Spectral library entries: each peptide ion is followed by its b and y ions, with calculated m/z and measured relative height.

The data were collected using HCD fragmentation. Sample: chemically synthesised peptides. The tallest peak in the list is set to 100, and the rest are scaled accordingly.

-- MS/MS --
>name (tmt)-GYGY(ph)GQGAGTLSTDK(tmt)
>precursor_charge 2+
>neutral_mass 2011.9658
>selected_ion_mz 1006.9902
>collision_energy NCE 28
287.19 : 10 [b1]
376.28 : 100 [y1]
450.26 : 16 [b2]
491.30 : 10 [y2]
507.28 : 6 [b3]
592.35 : 10 [y3]
679.38 : 20 [y4]
750.31 : 9 [b4]
792.47 : 9 [y5]
807.33 : 5 [b5]
863.90 : 2 [y14++]
893.51 : 4 [y6]
935.39 : 14 [b6]
950.54 : 16 [y7]
992.41 : 6 [b7]
1021.57 : 5 [y8]
1063.44 : 12 [b8]
1078.59 : 14 [y9]
1120.47 : 4 [b9]
1206.65 : 2 [y10]
1221.51 : 2 [b10]
1263.67 : 6 [y11]
1334.60 : 5 [b11]
1563.73 : 6 [y13]
1637.70 : 26 [b14]
1726.79 : 3 [y14]

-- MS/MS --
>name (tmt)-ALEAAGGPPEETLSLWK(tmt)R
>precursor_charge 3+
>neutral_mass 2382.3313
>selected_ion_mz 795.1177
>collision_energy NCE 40
175.12 : 38 [y1]
301.21 : 64 [b1]
359.73 : 2 [y3++]
414.29 : 37 [b2]
416.27 : 5 [y4++]
459.79 : 2 [y5++]
516.33 : 8 [y6++]
532.38 : 7 [y2]
543.33 : 73 [b3]
566.86 : 10 [y7++]
614.37 : 68 [b4]
631.38 : 8 [y8++]
685.41 : 28 [b5]
695.90 : 1 [y9++]
718.46 : 9 [y3]
742.43 : 38 [b6]
744.42 : 18 [y10++]
792.95 : 23 [y11++]
799.45 : 100 [b7]
821.46 : 9 [y12++]
831.54 : 6 [y4]
849.97 : 7 [y13++]
885.49 : 8 [y14++]
896.50 : 3 [b8]
918.57 : 14 [y5]
921.01 : 5 [y15++]
985.53 : 2 [y16++]
1031.66 : 8 [y6]
1042.07 : 1 [y17++]
1122.60 : 4 [b10]
1132.70 : 10 [y7]
1251.64 : 2 [b11]
1261.75 : 7 [y8]
1352.69 : 1 [b12]
1390.79 : 4 [y9]
1487.84 : 18 [y10]
1584.89 : 6 [y11]
1641.92 : 2 [y12]
1698.94 : 4 [y13]
1769.97 : 2 [y14]

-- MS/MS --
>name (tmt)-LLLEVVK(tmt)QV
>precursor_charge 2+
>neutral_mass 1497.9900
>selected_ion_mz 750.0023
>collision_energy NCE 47
343.25 : 100 [b1]
456.34 : 66 [b2]
569.42 : 36 [b3]
603.40 : 27 [y3]
627.43 : 3 [b7++]
698.46 : 87 [b4]
702.47 : 14 [y4]
797.53 : 32 [b5]
801.54 : 6 [y5]
896.60 : 6 [b6]
930.58 : 4 [y6]
1043.67 : 4 [y7]
1156.75 : 3 [y8]

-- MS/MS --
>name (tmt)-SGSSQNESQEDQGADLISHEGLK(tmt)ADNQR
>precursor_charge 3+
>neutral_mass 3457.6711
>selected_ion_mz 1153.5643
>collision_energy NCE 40
175.12 : 37 [y1]
303.18 : 8 [y2]
317.20 : 19 [b1]
374.22 : 11 [b2]
417.22 : 100 [y3]
461.26 : 24 [b3]
532.25 : 16 [y4]
548.29 : 26 [b4]
565.83 : 16 [y8++]
603.28 : 22 [y5]
676.35 : 40 [b5]
698.88 : 8 [y10++]
742.39 : 19 [y11++]
790.39 : 32 [b6]
798.94 : 8 [y12++]
855.48 : 24 [y13++]
919.43 : 58 [b7]
960.54 : 9 [y6]
1006.46 : 28 [b8]
1130.65 : 33 [y8]
1134.52 : 26 [b9]
1259.69 : 18 [y9]
1263.57 : 16 [b10]
1378.59 : 21 [b11]
1396.75 : 9 [y10]
1483.78 : 30 [y11]

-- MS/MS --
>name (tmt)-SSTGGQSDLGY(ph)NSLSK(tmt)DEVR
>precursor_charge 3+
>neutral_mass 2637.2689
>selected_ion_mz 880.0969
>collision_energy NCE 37
175.12 : 72 [y1]
274.19 : 94 [y2]
317.20 : 36 [b1]
403.23 : 87 [y3]
404.23 : 38 [b2]
438.26 : 7 [y5++]
481.78 : 20 [y6++]
505.28 : 23 [b3]
518.26 : 17 [y4]
538.32 : 12 [y7++]
562.30 : 25 [b4]
581.84 : 15 [y8++]
619.32 : 26 [b5]
638.86 : 10 [y9++]
747.38 : 33 [b6]
788.88 : 13 [y11++]
834.42 : 14 [b7]
845.42 : 49 [y12++]
875.51 : 5 [y5]
902.94 : 3 [y13++]
949.44 : 100 [b8]
962.55 : 15 [y6]
1038.99 : 4 [y16++]
1061.02 : 2 [b16++]
1062.53 : 16 [b9]
1067.50 : 5 [y17++]
1075.63 : 6 [y7]
1118.03 : 3 [y18++]
1118.53 : 15 [b17++]
1119.55 : 20 [b10]
1161.54 : 3 [y19++]
1162.66 : 8 [y8]
1183.05 : 13 [b18++]
1232.59 : 16 [b19++]
1276.71 : 6 [y9]
1362.58 : 4 [b11]
1576.76 : 5 [y11]

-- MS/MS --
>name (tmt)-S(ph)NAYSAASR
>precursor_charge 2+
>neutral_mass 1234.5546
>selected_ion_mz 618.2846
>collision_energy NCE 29
175.12 : 74 [y1]
262.15 : 23 [y2]
333.19 : 26 [y3]
397.17 : 100 [b1]
404.23 : 26 [y4]
491.26 : 62 [y5]
511.21 : 18 [b2]
582.25 : 50 [b3]
654.32 : 54 [y6]
725.36 : 30 [y7]
745.31 : 40 [b4]
832.34 : 10 [b5]
839.40 : 69 [y8]
903.38 : 13 [b6]
974.42 : 30 [b7]
1061.45 : 8 [b8]

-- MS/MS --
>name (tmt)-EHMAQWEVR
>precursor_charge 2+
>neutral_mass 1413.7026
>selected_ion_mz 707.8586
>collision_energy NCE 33
175.12 : 57 [y1]
274.19 : 100 [y2]
359.21 : 58 [b1]
413.71 : 30 [b5++]
496.27 : 42 [b2]
506.75 : 18 [b6++]
571.27 : 41 [b7++]
589.31 : 7 [y4]
620.80 : 12 [b8++]
627.31 : 30 [b3]
698.35 : 32 [b4]
788.40 : 28 [y6]
826.41 : 50 [b5]
919.45 : 38 [y7]
1012.49 : 31 [b6]
1056.50 : 81 [y8]
1141.53 : 46 [b7]

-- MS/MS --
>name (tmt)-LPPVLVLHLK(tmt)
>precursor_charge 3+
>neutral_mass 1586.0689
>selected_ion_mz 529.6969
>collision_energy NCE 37
313.71 : 58 [y3++]
343.25 : 39 [b1]
370.26 : 13 [y4++]
376.28 : 67 [y1]
419.79 : 4 [y5++]
440.31 : 8 [b2]
476.33 : 3 [y6++]
489.36 : 100 [y2]
549.87 : 5 [b8++]
574.39 : 3 [y8++]
606.41 : 2 [b9++]
622.92 : 22 [y9++]
626.42 : 77 [y3]
636.43 : 76 [b4]
739.50 : 32 [y4]
749.51 : 84 [b5]
838.57 : 10 [y5]
848.58 : 38 [b6]
951.66 : 3 [y6]
961.66 : 28 [b7]
1050.72 : 1 [y7]

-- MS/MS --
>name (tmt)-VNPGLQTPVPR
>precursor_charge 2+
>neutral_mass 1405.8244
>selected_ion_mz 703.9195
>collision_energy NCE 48
175.12 : 51 [y1]
272.17 : 78 [y2]
329.24 : 89 [b1]
371.24 : 4 [y3]
443.28 : 100 [b2]
468.29 : 42 [y4]
540.33 : 5 [b3]
569.34 : 13 [y5]
597.36 : 64 [b4]
697.40 : 5 [y6]
710.44 : 29 [b5]
810.48 : 7 [y7]
838.50 : 15 [b6]
867.50 : 5 [y8]
939.55 : 4 [b7]
964.56 : 15 [y9]
1078.60 : 5 [y10]

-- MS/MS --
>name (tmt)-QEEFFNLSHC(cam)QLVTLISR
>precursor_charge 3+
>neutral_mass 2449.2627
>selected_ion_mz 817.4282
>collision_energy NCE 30
120.08 : 23 [F immonium]
175.12 : 16 [y1]
262.15 : 11 [y2]
358.23 : 7 [b1]
375.24 : 9 [y3]
487.27 : 8 [b2]
488.32 : 10 [y4]
545.31 : 4 [y9++]
589.37 : 35 [y5]
613.84 : 51 [y10++]
616.31 : 25 [b3]
657.35 : 19 [y11++]
681.34 : 14 [b9++]
688.44 : 37 [y6]
713.90 : 7 [y12++]
761.35 : 25 [b10++]
763.38 : 46 [b4]
770.92 : 5 [y13++]
801.52 : 32 [y7]
825.38 : 29 [b11++]
881.92 : 22 [b12++]
910.45 : 34 [b5]
917.99 : 5 [y15++]
929.58 : 53 [y8]
931.46 : 16 [b13++]
981.98 : 4 [b14++]
982.51 : 7 [y16++]
1024.49 : 63 [b6]
1047.03 : 3 [y17++]
1089.61 : 100 [y9]
1137.58 : 33 [b7]
1138.58 : 18 [b17++]
1224.61 : 49 [b8]
1226.67 : 41 [y10]
1313.70 : 36 [y11]
1361.67 : 3 [b9]
1426.78 : 6 [y12]
1540.83 : 5 [y13]

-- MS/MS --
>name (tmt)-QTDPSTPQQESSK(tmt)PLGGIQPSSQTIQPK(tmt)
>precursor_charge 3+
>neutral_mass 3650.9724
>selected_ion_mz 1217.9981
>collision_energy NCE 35
358.23 : 16 [b1]
376.28 : 13 [y1]
459.28 : 7 [b2]
473.33 : 88 [y2]
574.30 : 100 [b3]
601.39 : 17 [y3]
671.36 : 2 [b4]
714.47 : 8 [y4]
758.39 : 9 [b5]
859.44 : 17 [b6]
890.51 : 2 [y15++]
936.99 : 23 [b13++]
943.58 : 4 [y6]
1030.61 : 3 [y7]
1042.06 : 6 [b15++]
1069.14 : 2 [y16++]
1070.57 : 5 [b16++]
1084.55 : 4 [b8]
1099.08 : 8 [b17++]
1112.66 : 2 [y17++]
1117.64 : 2 [y8]
1155.62 : 10 [b18++]
1214.69 : 31 [y9]
1219.65 : 20 [b19++]
1284.72 : 2 [y20++]
1341.65 : 6 [b10]
1342.75 : 6 [y10]
1428.68 : 3 [b11]
1447.80 : 3 [y23++]
1469.76 : 2 [b24++]
1512.86 : 4 [y12]
1515.71 : 3 [b12]
1526.30 : 3 [b25++]
1539.85 : 9 [y25++]
1569.88 : 4 [y13]
1590.33 : 4 [b26++]
1780.02 : 10 [y15]
1872.97 : 3 [b13]